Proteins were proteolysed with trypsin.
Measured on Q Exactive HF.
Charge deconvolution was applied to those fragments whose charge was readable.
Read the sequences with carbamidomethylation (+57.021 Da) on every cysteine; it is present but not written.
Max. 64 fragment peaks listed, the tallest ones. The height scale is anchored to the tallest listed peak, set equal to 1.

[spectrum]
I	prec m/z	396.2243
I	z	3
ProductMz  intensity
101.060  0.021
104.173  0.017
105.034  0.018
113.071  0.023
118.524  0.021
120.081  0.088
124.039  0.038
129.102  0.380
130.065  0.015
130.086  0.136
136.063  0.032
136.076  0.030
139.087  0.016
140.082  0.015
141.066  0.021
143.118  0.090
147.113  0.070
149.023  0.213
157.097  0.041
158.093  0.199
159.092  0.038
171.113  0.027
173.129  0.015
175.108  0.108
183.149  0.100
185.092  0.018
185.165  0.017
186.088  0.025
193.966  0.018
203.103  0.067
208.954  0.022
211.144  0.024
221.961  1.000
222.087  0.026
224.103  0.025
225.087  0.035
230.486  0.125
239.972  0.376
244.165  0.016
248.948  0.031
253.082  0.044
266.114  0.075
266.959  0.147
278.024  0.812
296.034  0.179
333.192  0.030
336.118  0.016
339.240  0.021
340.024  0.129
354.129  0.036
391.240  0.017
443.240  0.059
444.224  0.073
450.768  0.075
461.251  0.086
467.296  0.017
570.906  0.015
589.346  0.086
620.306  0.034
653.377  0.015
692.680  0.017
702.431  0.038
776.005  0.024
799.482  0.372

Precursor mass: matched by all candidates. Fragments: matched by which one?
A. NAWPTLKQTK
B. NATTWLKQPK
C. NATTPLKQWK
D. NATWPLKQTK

NATTPLKQWK, candidate C.

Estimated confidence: 99%
Annotated peaks:
mz,ion
129.102,y1-18
130.086,y1-17
147.113,y1
158.093,a2
159.092,immonium W
186.088,b2
333.192,y2
339.240,internal PLK
443.240,y3-18
444.224,y3-17
450.768,y7(2+)
461.251,y3
467.296,internal PLKQ
589.346,y4
653.377,internal PLKQW
702.431,y5
799.482,y6